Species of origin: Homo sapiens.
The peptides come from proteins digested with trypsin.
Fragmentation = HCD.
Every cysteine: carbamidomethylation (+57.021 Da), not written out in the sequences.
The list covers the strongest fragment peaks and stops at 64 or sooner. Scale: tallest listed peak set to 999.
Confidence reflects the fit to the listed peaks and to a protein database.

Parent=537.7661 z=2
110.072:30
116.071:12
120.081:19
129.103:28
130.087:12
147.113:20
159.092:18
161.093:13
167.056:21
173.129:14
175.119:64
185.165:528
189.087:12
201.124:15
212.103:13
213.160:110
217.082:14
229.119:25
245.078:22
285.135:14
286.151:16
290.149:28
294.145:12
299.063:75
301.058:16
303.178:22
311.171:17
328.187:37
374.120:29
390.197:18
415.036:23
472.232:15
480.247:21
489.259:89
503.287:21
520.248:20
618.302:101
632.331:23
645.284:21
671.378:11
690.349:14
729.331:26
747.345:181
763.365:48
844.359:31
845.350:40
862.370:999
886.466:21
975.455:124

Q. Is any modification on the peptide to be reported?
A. No modifications to list.

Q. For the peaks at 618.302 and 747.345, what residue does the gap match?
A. With a residue mass of 129.043, glutamate (E) matches the gap of 129.043.

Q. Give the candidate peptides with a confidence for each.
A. VIDEEWQR
Confidence: confident, 99%

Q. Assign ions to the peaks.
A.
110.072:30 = ?
116.071:12 = ?
120.081:19 = ?
129.103:28 = ?
130.087:12 = ?
147.113:20 = ?
159.092:18 = immonium W
161.093:13 = ?
167.056:21 = ?
173.129:14 = ?
175.119:64 = y_1
185.165:528 = a_2
189.087:12 = ?
201.124:15 = int. ID-CO
212.103:13 = ?
213.160:110 = b_2
217.082:14 = int. DE-CO
229.119:25 = int. ID
245.078:22 = int. DE
285.135:14 = ?
286.151:16 = y_2-NH3
290.149:28 = ?
294.145:12 = ?
299.063:75 = ?
301.058:16 = ?
303.178:22 = y_2
311.171:17 = ?
328.187:37 = b_3
374.120:29 = int. DEE
390.197:18 = ?
415.036:23 = ?
472.232:15 = y_3-NH3
480.247:21 = ?
489.259:89 = y_3
503.287:21 = ?
520.248:20 = ?
618.302:101 = y_4
632.331:23 = ?
645.284:21 = ?
671.378:11 = ?
690.349:14 = ?
729.331:26 = y_5-H2O
747.345:181 = y_5
763.365:48 = ?
844.359:31 = y_6-H2O
845.350:40 = y_6-NH3
862.370:999 = y_6
886.466:21 = ?
975.455:124 = y_7

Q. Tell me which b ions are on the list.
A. b2 and b3.

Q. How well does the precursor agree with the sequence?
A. The expected m/z is 537.7644, making the error +3.2 ppm.

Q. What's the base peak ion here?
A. At m/z 862.370: y_6, corresponding to the last 6 residues (DEEWQR), charge 1+.